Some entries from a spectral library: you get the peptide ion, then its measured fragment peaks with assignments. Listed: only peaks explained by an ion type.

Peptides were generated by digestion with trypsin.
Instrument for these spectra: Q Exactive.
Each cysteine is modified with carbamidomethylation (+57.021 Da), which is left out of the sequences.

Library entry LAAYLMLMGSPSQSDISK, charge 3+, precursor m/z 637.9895
129.1022 158 y1-H2O
136.0757 234 imm Y
147.1127 158 y1
157.0973 131 internal SP-CO
157.1336 419 a2
185.0919 136 internal SP
185.1285 478 b2
189.0690 106 internal MG
207.1126 101 internal AY-CO
217.1370 320 internal LM-CO
234.1448 276 y2
235.1079 207 internal AY
245.1321 254 internal LM
256.1653 198 b3
277.1549 119 internal YL
306.1447 213 internal AAY
347.2290 174 y3
348.1917 214 internal AYL
358.2156 107 internal LML
391.2335 140 a4
419.2286 291 b4
431.2195 389 y8++
462.2553 104 y4
515.2097 368 internal PSQSD
532.3135 161 b5
549.2876 253 y5
663.3538 403 b6
677.3492 151 y6
764.3777 456 y7
776.4332 110 b7
843.4224 152 y8-H2O
861.4312 999 y8
948.4648 119 y9
987.4736 167 y10-H2O
1005.4854 426 y10
1136.5250 148 y11
Confidence: 99%

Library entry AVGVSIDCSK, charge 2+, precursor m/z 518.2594
129.1022 279 y1-H2O
143.1180 999 a2
147.1124 55 y1
157.0972 97 internal VG
171.1129 433 b2
173.1280 53 internal SI-CO
201.1226 51 internal SI
216.1337 33 y2-H2O
228.1344 323 b3
234.1447 100 y2
244.1288 66 internal GVS
276.0643 48 internal DC
316.1503 71 internal SID
376.1653 34 y3-H2O
394.1756 295 y3
509.2024 327 y4
622.2866 144 y5
691.3075 33 y6-H2O
709.3183 612 y6
808.3874 74 y7
847.3968 37 y8-H2O
865.4081 609 y8
Confidence: 99%